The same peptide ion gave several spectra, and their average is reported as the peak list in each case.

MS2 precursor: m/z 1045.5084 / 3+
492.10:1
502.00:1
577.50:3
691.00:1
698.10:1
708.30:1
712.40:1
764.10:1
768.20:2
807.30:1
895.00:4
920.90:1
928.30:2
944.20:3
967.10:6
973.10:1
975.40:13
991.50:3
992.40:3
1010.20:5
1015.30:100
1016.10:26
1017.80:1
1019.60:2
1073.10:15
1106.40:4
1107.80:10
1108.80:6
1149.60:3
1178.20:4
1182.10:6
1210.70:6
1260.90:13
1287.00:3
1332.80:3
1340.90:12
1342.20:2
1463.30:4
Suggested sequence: LVIEC[Carbamidomethyl]TGM[Oxidation]ADPGPIIQTFFSHEVLC[Carbamidomethyl]QR
Probability: 0.60
Interpreted peaks:
991.50,b9
1015.30,y17^2
1106.40,b10
1107.80,y19^2
1260.90,y22^2
1340.90,y23^2

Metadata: Taxonomy: Escherichia coli. Peptide fragmentation: CID. Expect fragment mass errors of up to 0.5 m/z.